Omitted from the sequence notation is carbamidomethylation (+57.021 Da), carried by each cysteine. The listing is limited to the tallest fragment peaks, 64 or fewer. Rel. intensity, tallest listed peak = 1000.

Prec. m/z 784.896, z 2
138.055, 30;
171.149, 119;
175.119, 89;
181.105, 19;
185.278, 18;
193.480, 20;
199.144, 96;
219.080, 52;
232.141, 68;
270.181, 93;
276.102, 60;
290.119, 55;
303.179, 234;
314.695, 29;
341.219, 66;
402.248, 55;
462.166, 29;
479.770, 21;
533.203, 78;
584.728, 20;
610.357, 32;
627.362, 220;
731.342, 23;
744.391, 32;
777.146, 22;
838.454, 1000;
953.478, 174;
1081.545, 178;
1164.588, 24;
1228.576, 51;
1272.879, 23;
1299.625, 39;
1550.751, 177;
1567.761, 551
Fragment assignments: 175.119 y1, 232.141 y2, 303.179 y3, 402.248 y4, 627.362 y6, 838.454 y8, 953.478 y9, 1081.545 y10, 1228.576 y11, 1299.625 y12, 199.144 b2, 270.181 b3, 341.219 b4, 731.342 b7, 171.149 a2, 219.080 internal AM[Oxidation], 276.102 internal M[Oxidation]Q, 290.119 internal AAM[Oxidation], 462.166 internal AM[Oxidation]QD
Putative peptide: VVAAM[Oxidation]QDPNPQVAGR
Conf.: near certain, 99%
Intensity explained: 71%; Bonds covered: 11 of 14; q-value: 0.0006; Residues whose order the peaks leave open: P8-N9, P10-Q11

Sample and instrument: Sample from Enterobacter cloacae. The protease here was trypsin. MS/MS acquired on Q Exactive Plus. Fragment m/z values are singly charged equivalents where a charge could be assigned, and as recorded otherwise.